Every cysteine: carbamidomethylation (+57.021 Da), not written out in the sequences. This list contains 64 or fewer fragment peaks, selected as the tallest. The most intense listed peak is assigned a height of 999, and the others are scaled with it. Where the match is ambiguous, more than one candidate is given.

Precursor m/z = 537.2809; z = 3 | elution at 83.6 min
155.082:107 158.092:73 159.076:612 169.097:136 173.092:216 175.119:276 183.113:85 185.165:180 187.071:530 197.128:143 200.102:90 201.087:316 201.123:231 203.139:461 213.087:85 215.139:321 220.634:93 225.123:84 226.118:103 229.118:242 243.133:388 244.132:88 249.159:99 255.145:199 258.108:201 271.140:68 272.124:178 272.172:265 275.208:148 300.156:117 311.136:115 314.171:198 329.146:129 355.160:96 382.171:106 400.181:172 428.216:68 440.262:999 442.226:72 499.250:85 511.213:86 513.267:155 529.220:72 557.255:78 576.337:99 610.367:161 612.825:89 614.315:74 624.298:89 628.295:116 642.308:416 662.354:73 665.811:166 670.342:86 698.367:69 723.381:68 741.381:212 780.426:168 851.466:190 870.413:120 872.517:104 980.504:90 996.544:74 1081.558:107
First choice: DAIETDLNQGIPAPR, probability 90%
Mods: none
Chemical formula: C68H112N20O25
Theoretical neutral mass: 1608.8107 Da
Intensity explained: 32%
Cleavages seen: 6 of 14
Source protein: Methyltransferase domain-containing protein (SPO3754, Q5LM09)
Species: Ruegeria pomeroyi
Neutral mass: 1608.821 Da
Order not shown by the fragments: D1-A2, E4-Q9, G10-I11, P12-A13
Marked peaks: 440.262 y4 | 159.076 a2 | 187.071 b2 | 175.119 y1 | 272.172 y2 | 255.145 y2-NH3 | 314.171 AIE internal | 610.367 y6 | 300.156 b3 | 220.634 y4++ | 158.092 y1-NH3

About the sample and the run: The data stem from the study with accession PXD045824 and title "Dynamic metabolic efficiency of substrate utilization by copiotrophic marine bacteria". The study covers Alteromonas macleodii and Ruegeria pomeroyi DSS-3. Conditions of this sample: strain: DSS-3; material: cells; medium: glucose + acetate. The digest was prepared with trypsin. Tandem mass spectra were obtained on Orbitrap Fusion.